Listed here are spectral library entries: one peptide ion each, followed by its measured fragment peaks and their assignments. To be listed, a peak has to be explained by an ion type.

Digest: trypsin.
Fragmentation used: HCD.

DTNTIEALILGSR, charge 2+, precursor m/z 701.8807
peak_mz=175.119, height=84, annotation=y1
peak_mz=189.087, height=83, annotation=a2
peak_mz=198.087, height=101, annotation=int(TN-H2O)
peak_mz=199.071, height=87, annotation=b2-H2O
peak_mz=216.098, height=108, annotation=int(TN)
peak_mz=217.082, height=96, annotation=b2
peak_mz=313.114, height=73, annotation=b3-H2O
peak_mz=314.172, height=49, annotation=int(IEA)
peak_mz=319.173, height=163, annotation=y3
peak_mz=331.125, height=67, annotation=b3
peak_mz=414.161, height=321, annotation=b4-H2O
peak_mz=415.229, height=48, annotation=y4-NH3
peak_mz=427.255, height=32, annotation=int(IEAL)
peak_mz=432.173, height=181, annotation=b4
peak_mz=432.257, height=188, annotation=y4
peak_mz=527.246, height=69, annotation=b5-H2O
peak_mz=545.340, height=201, annotation=y5
peak_mz=658.425, height=198, annotation=y6
peak_mz=729.461, height=348, annotation=y7
peak_mz=858.505, height=999, annotation=y8
peak_mz=1072.637, height=166, annotation=y10
Certainty: 99%

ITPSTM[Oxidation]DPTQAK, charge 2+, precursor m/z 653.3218
peak_mz=147.112, height=103, annotation=y1
peak_mz=157.097, height=78, annotation=int(PS-CO)
peak_mz=185.092, height=115, annotation=int(PS)
peak_mz=187.144, height=363, annotation=a2
peak_mz=215.138, height=130, annotation=b2
peak_mz=218.149, height=119, annotation=y2
peak_mz=537.249, height=68, annotation=y10-H2O^2
peak_mz=544.309, height=910, annotation=y5
peak_mz=546.253, height=999, annotation=y10^2
peak_mz=548.199, height=473, annotation=int(PSTM[Oxidation]D)
peak_mz=596.782, height=96, annotation=y11^2
peak_mz=659.336, height=119, annotation=y6
peak_mz=806.370, height=250, annotation=y7
peak_mz=907.420, height=258, annotation=y8
peak_mz=930.448, height=95, annotation=y9-CH4SO
peak_mz=994.445, height=329, annotation=y9
peak_mz=1027.506, height=191, annotation=y10-CH4SO
peak_mz=1091.495, height=339, annotation=y10
Certainty: 99%